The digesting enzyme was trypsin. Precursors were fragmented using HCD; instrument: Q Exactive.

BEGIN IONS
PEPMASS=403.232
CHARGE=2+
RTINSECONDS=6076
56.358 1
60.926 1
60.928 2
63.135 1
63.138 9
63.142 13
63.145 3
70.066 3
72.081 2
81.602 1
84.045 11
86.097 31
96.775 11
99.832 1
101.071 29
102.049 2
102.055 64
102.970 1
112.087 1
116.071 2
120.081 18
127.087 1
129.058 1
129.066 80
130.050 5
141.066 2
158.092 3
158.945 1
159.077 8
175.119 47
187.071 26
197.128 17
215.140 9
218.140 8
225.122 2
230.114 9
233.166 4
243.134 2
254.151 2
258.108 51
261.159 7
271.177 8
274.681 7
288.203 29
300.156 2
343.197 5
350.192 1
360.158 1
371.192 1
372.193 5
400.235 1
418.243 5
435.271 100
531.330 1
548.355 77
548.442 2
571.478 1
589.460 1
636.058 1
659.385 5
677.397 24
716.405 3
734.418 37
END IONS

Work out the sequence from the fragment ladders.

The 2+ precursor at m/z 403.232 corresponds to a neutral mass of 804.449 Da.

The y series is read from the C-terminus and starts from water plus a proton (19.018):
y1 175.119: +156.101 = R
y2 288.203: +113.084 = L/I
y3 435.271: +147.068 = F
y4 548.355: +113.084 = L/I
y5 677.397: +129.042 = E
y6 734.418: +57.021 = G
The whole peptide (MH+) lies 71.04 above the last y ion, matching A

Beginning at a proton (1.007), read the b ions from the N-terminus:
b ion 129.066: +128.059 = a mass that would fit Q, or A + G
b ion 258.108: +129.042 = E
b ion 371.192: +113.084 = L/I
Interval from the last b ion to the full peptide (MH+ less H2O): 416.25 = residues left unassigned

Calculated mass 804.449 Da; matched peptide AGEIFLR. The mass differences alone cannot distinguish L from I.

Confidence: firm
Fragment matches:
- 435.271: y3
- 129.066: b2
- 548.355: y4
- 102.055: Imm-E
- 258.108: b3
- 175.119: y1
- 734.418: y6
- 86.097: Imm-L/I
- 101.071: a2
- 288.203: y2
- 187.071: int. GE
- 677.397: y5
- 120.081: Imm-F
- 84.045: Imm-E-H2O
- 230.114: a3
- 215.140: int. EI-CO
- 271.177: y2-NH3
- 159.077: int. GE-CO
- 274.681: y4²⁺
- 261.159: int. IF
- 659.385: y5-H2O
- 343.197: a4
- 418.243: y3-NH3
- 233.166: int. IF-CO
- 158.092: y1-NH3
- 716.405: y6-H2O
- 243.134: int. EI
- 225.122: int. EI-H2O
- 300.156: int. GEI
- 371.192: b4
- 531.330: y4-NH3
- 112.087: Imm-R-NH3